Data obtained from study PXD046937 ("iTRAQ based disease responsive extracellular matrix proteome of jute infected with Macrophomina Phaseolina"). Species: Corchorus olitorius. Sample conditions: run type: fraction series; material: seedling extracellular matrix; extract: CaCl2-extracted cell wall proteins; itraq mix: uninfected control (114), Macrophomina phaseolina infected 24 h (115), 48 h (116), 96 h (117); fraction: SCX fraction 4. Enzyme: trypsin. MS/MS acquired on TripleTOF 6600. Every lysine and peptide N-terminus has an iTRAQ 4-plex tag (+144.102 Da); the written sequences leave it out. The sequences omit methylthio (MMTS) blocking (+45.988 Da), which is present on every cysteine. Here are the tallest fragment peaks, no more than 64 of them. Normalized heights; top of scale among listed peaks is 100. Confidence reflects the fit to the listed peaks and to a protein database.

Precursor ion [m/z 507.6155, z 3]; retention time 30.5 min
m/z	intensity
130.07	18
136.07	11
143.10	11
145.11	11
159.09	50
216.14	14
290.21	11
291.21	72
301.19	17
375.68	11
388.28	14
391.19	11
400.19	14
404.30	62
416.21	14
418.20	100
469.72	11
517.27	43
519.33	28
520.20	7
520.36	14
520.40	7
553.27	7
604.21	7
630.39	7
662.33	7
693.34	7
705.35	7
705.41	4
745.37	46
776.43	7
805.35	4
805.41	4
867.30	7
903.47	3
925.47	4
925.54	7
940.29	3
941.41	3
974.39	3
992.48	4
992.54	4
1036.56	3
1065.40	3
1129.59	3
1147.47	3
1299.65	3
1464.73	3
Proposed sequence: ASDVIDWADIK 99%
Elemental formula: C63[13C]6H109N15[15N]2O21 | Calculated mass: 1519.8126 Da | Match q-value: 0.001 | Protein match: 23 kDa jasmonate-induced protein-like protein (COLO4_10462, A0A1R3K8F3) | Measured neutral mass: 1519.825 Da
Explained peaks:
- b3, 418.20
- y1, 291.21
- y2, 404.30
- immonium W, 159.09
- b6, 745.37
- b4, 517.27
- y3, 519.33
- b1, 216.14
- b3-H2O, 400.19
- y5, 776.43